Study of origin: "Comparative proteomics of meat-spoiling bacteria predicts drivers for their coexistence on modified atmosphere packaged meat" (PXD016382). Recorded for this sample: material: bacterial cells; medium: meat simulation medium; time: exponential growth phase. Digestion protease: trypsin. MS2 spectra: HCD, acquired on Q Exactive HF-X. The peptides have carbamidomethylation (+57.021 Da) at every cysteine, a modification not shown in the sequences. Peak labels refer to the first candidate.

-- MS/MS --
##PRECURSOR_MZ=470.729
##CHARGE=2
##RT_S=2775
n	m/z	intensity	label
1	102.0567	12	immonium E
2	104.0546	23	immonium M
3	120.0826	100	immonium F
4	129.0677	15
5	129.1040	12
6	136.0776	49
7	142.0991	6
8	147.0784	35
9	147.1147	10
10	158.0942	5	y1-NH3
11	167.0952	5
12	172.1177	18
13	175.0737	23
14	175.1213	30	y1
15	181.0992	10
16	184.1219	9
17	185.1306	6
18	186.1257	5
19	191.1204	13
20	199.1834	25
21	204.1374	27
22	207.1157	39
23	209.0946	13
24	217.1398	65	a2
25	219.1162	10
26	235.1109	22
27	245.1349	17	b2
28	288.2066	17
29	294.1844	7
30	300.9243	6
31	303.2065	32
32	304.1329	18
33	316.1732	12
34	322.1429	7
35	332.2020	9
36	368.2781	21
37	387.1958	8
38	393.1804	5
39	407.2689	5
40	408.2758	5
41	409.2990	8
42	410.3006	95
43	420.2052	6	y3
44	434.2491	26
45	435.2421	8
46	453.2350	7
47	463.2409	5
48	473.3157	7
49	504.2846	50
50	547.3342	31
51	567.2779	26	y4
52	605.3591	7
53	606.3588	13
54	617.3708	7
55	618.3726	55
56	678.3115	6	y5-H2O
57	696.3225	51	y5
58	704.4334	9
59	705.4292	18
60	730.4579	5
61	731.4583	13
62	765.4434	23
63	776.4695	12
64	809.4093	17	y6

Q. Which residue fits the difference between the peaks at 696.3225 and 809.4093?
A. Here the gap is 113.0868, a match for leucine or isoleucine (L/I) with its residue mass of 113.0841.

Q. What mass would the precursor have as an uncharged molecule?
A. 939.443 Da, calculated as (m/z − 1.00728) × 2.

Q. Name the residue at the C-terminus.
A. That is arginine (R).

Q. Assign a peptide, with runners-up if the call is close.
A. MLEFMNR, 99%
Probably co-isolated: SSFAIMVGK [z=2] - 147.1147 y1 | 175.0737 b2 | 204.1374 y2 | 303.2065 y3 | 322.1429 b3 | 393.1804 b4 | 434.2491 y4 | 547.3342 y5 | 618.3726 y6 | 765.4434 y7